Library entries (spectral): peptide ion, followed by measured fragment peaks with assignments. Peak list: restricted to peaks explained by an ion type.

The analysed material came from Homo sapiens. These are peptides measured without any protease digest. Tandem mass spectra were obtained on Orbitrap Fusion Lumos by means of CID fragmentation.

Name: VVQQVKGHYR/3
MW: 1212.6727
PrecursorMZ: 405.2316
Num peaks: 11
171.149 21 a2+
175.118 4 y1+
199.144 11 b2+
372.208 3 y9+++
435.735 4 y7-NH3++
444.245 4 y7++
444.747 4 y7++ M+1
499.763 61 y8-NH3++
508.274 100 y8++
532.261 4 y4+
557.808 34 y9++
Probability: 99%